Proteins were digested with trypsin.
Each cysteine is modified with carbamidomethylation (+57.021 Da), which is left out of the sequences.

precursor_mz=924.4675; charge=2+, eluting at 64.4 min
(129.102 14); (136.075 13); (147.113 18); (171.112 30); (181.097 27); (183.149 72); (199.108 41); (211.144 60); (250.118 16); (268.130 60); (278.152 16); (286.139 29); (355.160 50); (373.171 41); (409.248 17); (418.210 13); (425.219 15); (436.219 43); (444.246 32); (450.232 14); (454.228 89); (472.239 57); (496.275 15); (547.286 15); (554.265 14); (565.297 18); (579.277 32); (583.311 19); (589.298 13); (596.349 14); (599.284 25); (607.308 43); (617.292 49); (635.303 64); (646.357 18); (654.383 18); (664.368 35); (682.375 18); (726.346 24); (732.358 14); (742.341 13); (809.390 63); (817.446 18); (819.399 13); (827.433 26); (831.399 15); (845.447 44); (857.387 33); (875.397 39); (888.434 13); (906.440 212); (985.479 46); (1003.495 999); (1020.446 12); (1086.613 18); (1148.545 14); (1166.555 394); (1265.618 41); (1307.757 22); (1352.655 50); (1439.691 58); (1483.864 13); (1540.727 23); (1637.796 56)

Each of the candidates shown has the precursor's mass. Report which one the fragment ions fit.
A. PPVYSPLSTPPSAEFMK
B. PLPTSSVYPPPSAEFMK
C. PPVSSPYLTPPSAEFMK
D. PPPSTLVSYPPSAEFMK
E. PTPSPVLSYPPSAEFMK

B fits best. A count of matched b and y ions gives 6 for A, 20 for B, 7 for C, 6 for D and 8 for E.

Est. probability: 99%
Identified fragments: 129.102 y1-H2O | 136.075 Y immonium | 147.113 y1 | 171.112 internal PT-CO | 181.097 internal PT-H2O | 183.149 a2 | 199.108 internal PT | 211.144 b2 | 268.130 internal PTS-H2O | 278.152 y2 | 286.139 internal PTS | 373.171 internal PTSS | 409.248 b4 | 425.219 y3 | 450.232 internal PPPSA | 472.239 internal PTSSV | 496.275 b5 | 554.265 y4 | 565.297 b6-H2O | 579.277 internal PPPSAE | 583.311 b6 | 635.303 internal PTSSVY | 654.383 a7 | 664.368 b7-H2O | 682.375 b7 | 809.390 y7 | 817.446 a8 | 819.399 y15^2 | 827.433 b8-H2O | 845.447 b8 | 888.434 y8-H2O | 906.440 y8 | 985.479 y9-H2O | 1003.495 y9 | 1148.545 y10-H2O | 1166.555 y10 | 1265.618 y11 | 1352.655 y12 | 1439.691 y13 | 1540.727 y14 | 1637.796 y15